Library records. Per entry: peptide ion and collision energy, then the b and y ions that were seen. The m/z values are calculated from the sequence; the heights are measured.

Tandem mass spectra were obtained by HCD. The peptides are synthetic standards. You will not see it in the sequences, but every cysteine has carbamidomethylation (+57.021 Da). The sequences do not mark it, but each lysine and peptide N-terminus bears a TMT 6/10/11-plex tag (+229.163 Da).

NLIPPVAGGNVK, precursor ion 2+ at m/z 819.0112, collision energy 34
> 344.213[14] b1
> 376.276[9] y1
> 457.297[61] b2
> 475.344[3] y2
> 485.798[3] y8 2+
> 534.324[31] y9 2+
> 570.381[100] b3
> 589.387[2] y3
> 646.409[2] y4
> 667.434[1] b4
> 703.430[7] y5
> 774.467[9] y6
> 863.555[1] b6
> 873.536[2] y7
> 970.588[11] y8
> 1067.641[100] y9
> 1180.725[5] y10
> 1293.809[1] y11

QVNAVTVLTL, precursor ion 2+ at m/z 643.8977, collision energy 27
> 132.102[11] y1
> 233.150[89] y2
> 346.234[16] y3
> 358.229[3] b1
> 457.297[5] b2
> 546.350[3] y5
> 571.340[5] b3
> 642.377[26] b4
> 741.446[53] b5
> 842.493[76] b6
> 941.562[100] b7
> 1054.646[55] b8

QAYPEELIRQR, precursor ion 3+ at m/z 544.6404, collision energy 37
> 175.119[100] y1
> 230.143[3] y3 2+
> 303.178[8] y2
> 343.227[19] y5 2+
> 358.229[27] b1
> 407.748[25] y6 2+
> 429.266[53] b2
> 459.279[14] y3
> 520.796[13] y8 2+
> 592.329[64] b3
> 602.328[9] y9 2+
> 637.846[20] y10 2+
> 665.372[6] b9 2+
> 685.447[5] y5
> 729.401[14] b10 2+
> 814.489[5] y6
> 818.425[23] b5
> 947.467[15] b6
> 1040.585[16] y8

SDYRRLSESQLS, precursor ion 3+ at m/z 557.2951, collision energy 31
> 106.050[2] y1
> 219.134[3] y2
> 432.229[61] b2
> 618.830[2] b8 2+
> 619.828[100] y10 2+
> 662.346[4] b9 2+
> 726.376[19] b10 2+
> 782.918[2] b11 2+

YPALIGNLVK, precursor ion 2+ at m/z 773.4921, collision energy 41
> 376.276[74] y1
> 393.234[100] b1
> 475.344[38] y2
> 490.286[12] b2
> 561.323[41] b3
> 588.428[19] y3
> 674.407[44] b4
> 702.471[13] y4
> 759.493[53] y5
> 787.492[13] b5
> 844.513[8] b6
> 872.577[21] y6
> 958.556[16] b7
> 985.661[8] y7
> 1056.698[4] y8
> 1071.640[7] b8
> 1153.751[28] y9
> 1170.708[3] b9